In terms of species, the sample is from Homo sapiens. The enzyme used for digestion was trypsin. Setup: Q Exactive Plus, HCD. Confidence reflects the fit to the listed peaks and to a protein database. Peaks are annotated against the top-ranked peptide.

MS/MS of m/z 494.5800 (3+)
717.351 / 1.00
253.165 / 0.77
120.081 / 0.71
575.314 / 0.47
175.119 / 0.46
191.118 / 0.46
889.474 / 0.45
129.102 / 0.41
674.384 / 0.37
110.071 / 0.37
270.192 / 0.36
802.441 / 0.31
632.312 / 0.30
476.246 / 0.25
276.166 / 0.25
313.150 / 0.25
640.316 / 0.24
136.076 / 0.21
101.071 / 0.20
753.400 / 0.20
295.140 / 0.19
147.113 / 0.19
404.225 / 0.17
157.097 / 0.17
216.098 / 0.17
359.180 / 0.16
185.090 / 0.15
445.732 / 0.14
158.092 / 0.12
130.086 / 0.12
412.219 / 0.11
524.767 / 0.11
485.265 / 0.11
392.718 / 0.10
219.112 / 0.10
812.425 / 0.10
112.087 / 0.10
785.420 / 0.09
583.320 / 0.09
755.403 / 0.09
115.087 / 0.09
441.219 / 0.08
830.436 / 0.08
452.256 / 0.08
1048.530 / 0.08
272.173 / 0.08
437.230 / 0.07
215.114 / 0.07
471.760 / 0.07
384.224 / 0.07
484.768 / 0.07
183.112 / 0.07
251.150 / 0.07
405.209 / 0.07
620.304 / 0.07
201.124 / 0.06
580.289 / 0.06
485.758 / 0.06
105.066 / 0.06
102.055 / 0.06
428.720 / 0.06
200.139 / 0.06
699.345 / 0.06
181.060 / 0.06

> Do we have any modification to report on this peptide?
None to report.

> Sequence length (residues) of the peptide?
Number of residues: 13.

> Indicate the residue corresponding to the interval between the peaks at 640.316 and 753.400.
Gap of 113.084 observed, consistent with residue mass 113.084 for leucine or isoleucine (L/I).

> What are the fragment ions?
120.081 is imm(F) | 175.119 is y1 | 191.118 is a2 | 110.071 is imm(H) | 632.312 is y11++ | 640.316 is y5 | 101.071 is imm(Q) | 753.400 is y6 | 445.732 is y7++ | 158.092 is y1-NH3 | 524.767 is y9++ | 219.112 is b2 | 112.087 is imm(R-NH3) | 441.219 is y3 | 1048.530 is y9 | 580.289 is y10-NH3++ | 102.055 is imm(E)

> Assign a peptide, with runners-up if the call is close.
AFSQSAHLAQHER, 99%